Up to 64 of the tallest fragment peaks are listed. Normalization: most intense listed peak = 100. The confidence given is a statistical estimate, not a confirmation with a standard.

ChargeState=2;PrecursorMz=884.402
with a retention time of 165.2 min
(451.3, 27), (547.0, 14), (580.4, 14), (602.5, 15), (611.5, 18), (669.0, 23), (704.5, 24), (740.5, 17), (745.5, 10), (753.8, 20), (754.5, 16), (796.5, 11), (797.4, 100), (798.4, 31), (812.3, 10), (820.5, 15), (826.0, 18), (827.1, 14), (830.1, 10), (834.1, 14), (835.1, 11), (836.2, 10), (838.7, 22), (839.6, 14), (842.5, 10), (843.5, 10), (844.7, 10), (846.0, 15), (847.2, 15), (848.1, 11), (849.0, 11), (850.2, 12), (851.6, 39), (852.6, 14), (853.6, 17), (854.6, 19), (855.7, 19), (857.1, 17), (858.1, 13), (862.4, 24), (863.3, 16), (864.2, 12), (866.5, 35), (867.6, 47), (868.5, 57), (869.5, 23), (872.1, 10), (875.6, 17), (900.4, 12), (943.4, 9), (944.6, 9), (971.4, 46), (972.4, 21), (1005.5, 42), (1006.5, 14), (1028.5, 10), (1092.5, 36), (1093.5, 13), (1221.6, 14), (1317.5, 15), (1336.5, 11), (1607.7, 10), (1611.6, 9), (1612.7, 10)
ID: TC[Carbamidomethyl]VADESHAGC[Carbamidomethyl]EK[TMTpro] [almost certain]
PTMs: carbamidomethylation on C2, carbamidomethylation on C11 and a TMTpro tag on K13
Bonds covered: 11 of 12
Annotated peaks:
797.4 → y4
868.5 → y5
971.4 → b9
1005.5 → y6
1092.5 → y7
798.4 → y4 isotope
451.3 → y1
704.5 → y10^2
669.0 → y9^2
869.5 → y5 isotope
972.4 → b9 isotope
611.5 → y8^2
740.5 → y3
875.6 → prec-H2O^2
1317.5 → b12
1221.6 → y8
547.0 → y7^2
1006.5 → y6 isotope
834.1 → y12^2
580.4 → y2
1093.5 → y7 isotope
900.4 → b8
1336.5 → y9
1028.5 → b10
943.4 → a9

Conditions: The sample analysed here came from Homo sapiens. Cleaved with trypsin. Method used for fragmentation: CID. Fragment masses are of low resolution, good to about 0.5 m/z.